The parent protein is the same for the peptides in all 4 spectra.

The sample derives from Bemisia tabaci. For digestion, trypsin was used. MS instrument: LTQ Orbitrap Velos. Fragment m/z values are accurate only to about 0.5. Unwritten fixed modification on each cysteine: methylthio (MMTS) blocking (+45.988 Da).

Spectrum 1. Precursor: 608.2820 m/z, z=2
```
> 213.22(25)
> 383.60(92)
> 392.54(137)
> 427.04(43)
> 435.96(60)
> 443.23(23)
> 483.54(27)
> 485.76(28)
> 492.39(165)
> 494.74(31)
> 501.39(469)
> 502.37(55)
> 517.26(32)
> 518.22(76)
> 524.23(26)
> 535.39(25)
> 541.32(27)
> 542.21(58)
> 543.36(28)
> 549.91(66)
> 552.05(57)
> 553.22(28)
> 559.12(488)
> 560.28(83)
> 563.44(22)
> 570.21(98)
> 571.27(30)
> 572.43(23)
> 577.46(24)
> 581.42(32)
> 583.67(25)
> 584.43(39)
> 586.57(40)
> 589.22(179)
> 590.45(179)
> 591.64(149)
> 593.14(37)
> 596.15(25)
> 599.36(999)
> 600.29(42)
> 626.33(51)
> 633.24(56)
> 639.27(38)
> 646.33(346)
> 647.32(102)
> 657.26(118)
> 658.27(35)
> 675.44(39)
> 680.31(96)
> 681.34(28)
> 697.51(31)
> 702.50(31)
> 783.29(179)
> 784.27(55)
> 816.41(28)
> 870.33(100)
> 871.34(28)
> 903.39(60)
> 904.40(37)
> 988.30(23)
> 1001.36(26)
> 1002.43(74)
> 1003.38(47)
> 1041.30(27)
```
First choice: VDMSHSPTWR (high, 99%)
Ions assigned:
383.60 → y6-H2O²⁺ or y6-NH3²⁺
392.54 → y6²⁺
492.39 → y8-H2O²⁺
501.39 → y8²⁺
541.32 → y4-H2O
559.12 → y4
560.28 → y4 isotope
570.21 → b5
571.27 → b5 isotope
599.36 → prec-H2O²⁺
639.27 → b6-H2O
646.33 → y5
647.32 → y5 isotope
657.26 → b6
658.27 → b6 isotope
783.29 → y6
784.27 → y6 isotope
870.33 → y7
871.34 → y7 isotope
1001.36 → y8
1041.30 → b9

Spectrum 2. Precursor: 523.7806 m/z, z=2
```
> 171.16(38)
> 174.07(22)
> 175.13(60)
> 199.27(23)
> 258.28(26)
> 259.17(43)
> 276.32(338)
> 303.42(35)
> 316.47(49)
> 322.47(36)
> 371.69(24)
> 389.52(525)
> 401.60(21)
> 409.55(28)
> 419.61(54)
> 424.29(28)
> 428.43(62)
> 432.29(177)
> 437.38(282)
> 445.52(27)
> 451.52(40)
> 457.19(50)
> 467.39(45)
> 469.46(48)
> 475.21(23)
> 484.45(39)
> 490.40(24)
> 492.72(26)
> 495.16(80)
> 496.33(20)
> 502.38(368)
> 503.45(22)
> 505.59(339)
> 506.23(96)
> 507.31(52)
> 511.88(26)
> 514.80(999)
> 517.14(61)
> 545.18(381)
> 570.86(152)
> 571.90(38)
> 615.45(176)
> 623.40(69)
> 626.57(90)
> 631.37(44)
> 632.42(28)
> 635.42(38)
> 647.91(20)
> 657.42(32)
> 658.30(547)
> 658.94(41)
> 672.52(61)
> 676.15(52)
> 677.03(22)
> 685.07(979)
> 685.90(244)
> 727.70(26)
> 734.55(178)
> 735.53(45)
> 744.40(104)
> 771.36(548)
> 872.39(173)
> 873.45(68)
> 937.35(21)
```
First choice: [Acetyl]-MEELILTR (high, 99%)
Ions assigned:
174.07 → b1
175.13 → y1
259.17 → y2-NH3
276.32 → y2
432.29 → b3
437.38 → y7²⁺
502.38 → y4
503.45 → y4 isotope
514.80 → prec-H2O²⁺
545.18 → b4
615.45 → y5
658.30 → b5
744.40 → y6
771.36 → b6
872.39 → b7

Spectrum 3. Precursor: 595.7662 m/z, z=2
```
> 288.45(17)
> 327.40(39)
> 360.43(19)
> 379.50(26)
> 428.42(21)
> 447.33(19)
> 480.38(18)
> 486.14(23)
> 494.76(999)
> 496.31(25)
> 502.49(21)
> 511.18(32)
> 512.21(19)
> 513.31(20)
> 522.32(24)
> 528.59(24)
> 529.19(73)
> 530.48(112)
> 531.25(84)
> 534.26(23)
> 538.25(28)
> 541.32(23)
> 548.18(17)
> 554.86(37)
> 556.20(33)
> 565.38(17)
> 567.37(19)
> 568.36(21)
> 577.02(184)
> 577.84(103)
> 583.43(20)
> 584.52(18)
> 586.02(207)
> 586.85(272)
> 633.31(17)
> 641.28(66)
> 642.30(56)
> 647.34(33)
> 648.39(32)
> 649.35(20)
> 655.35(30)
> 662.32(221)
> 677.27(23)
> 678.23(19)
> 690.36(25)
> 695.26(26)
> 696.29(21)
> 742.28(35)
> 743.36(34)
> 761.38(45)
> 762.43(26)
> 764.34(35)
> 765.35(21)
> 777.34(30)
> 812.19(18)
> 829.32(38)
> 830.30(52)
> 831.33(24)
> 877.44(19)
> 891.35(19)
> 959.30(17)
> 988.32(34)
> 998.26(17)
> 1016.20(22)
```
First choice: DSPNDPWGFR (high, 99%)
Ions assigned:
494.76 → y8²⁺
511.18 → b5-H2O
529.19 → b5
586.85 → prec-H2O²⁺
662.32 → y5
777.34 → y6

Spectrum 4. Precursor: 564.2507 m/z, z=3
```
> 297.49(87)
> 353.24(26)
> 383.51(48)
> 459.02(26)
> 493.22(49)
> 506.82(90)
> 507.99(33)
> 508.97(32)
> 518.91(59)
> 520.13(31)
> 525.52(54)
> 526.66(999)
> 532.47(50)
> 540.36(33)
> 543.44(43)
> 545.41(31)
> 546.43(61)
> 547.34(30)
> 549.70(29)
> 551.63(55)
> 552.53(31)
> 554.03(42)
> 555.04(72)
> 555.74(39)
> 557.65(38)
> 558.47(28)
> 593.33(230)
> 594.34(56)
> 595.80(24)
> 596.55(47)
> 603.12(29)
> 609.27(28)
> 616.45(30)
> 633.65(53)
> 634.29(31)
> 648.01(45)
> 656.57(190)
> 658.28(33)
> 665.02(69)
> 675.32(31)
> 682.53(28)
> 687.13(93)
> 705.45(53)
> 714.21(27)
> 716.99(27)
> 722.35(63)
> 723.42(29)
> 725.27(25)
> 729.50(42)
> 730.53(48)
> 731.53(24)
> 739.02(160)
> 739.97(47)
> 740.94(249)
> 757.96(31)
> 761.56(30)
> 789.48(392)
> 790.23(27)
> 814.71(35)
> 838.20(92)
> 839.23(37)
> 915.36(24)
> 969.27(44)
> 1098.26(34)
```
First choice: IPADCEYMEPIHAR (high, 99%)
Ions assigned:
297.49 → y5²⁺
526.66 → y13³⁺
593.33 → y5
594.34 → y5 isotope
675.32 → b6
722.35 → y6
740.94 → y12²⁺
789.48 → y13²⁺
838.20 → b7
839.23 → b7 isotope
969.27 → b8
1098.26 → b9

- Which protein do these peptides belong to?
  PDZ domain-containing protein (BEMITA_LOCUS6348, A0A9P0A9Y2).

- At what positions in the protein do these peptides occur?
  MEELILTR (1-8), DSPNDPWGFR (9-18), VDMSHSPTWR (562-571), IPADCEYMEPIHAR (590-603).

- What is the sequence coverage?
  42 of 633 amino acid residues (7%).